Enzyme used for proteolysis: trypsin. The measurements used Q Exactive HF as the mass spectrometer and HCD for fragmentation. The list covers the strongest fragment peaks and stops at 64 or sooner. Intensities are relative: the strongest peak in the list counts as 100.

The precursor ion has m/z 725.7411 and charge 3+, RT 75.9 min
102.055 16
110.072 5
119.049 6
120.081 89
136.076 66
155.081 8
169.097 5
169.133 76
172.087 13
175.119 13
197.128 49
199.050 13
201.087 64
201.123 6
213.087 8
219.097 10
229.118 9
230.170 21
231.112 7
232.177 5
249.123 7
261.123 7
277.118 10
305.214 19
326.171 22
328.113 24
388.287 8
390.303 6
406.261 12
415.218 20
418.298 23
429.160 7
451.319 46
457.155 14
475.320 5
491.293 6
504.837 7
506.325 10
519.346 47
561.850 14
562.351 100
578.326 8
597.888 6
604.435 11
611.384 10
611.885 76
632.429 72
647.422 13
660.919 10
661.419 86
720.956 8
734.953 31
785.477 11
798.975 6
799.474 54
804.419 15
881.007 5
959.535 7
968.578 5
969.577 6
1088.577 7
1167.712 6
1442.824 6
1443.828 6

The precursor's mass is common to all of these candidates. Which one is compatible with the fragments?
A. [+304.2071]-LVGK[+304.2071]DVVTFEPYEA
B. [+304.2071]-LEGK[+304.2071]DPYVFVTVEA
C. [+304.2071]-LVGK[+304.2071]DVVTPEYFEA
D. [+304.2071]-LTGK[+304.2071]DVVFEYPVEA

D

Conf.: probable, 90%
Matched peaks: imm. E = 102.06, imm. F = 120.08, imm. Y = 136.08, int. PV-CO = 169.13, int. PV = 197.13, y2-H2O+ = 201.09, int. VE-CO = 201.12, y2+ = 219.10, int. VE = 229.12, int. FE-CO = 249.12, int. YP = 261.12, int. FE = 277.12, tag ion = 305.21, int. PVE = 326.17, a1+ = 390.30, y4+ = 415.22, b1+ = 418.30, b4++ = 504.84, b2+ = 519.35, b5++ = 562.35, b6++ = 611.89, b7++ = 661.42, b8++ = 734.95, b9++ = 799.47, b10++ = 881.01